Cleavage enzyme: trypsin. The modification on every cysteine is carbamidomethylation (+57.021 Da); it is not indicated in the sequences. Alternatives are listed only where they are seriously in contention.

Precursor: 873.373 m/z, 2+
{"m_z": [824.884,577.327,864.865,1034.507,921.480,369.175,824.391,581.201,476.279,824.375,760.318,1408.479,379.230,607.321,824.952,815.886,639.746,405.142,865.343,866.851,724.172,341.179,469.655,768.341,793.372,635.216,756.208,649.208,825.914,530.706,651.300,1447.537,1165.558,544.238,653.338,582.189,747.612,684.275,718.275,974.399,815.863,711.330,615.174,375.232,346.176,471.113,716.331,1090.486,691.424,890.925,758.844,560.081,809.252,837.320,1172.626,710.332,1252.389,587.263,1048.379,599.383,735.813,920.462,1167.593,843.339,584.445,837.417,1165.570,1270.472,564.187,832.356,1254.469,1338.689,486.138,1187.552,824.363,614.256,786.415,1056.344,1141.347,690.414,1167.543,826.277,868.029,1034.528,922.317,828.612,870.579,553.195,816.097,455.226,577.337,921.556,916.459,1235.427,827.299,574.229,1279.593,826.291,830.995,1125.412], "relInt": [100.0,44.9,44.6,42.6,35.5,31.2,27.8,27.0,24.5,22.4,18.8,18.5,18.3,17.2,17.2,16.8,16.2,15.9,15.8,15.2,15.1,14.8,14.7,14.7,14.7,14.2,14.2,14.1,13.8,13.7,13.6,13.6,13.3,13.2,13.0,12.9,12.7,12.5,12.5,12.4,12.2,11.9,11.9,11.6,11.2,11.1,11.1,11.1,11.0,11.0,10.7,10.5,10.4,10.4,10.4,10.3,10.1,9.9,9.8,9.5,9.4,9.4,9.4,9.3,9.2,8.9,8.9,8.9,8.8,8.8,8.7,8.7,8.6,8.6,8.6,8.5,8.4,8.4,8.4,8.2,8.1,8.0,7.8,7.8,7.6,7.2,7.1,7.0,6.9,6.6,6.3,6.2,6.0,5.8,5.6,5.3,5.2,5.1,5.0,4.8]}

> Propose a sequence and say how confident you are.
{"IDS(+79.97)ANMNDDITTSLR": "99%"}

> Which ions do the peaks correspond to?
b4-H3PO4 (369.175), y3 (375.232), y4 (476.279), y5 (577.327), b5 (581.201), b6-H3PO4 (614.256), y6 (690.414), y13-H3PO4 2+ (710.332), b7-NH3 (809.252), parent-H3PO4 2+ (824.391), b7 (826.277), b8-H3PO4 (843.339), parent-NH3 2+ (864.865), y8 (920.462), y9 (1034.507), b9 (1056.344), y10 (1165.558), b11 (1270.472), y11 (1279.593)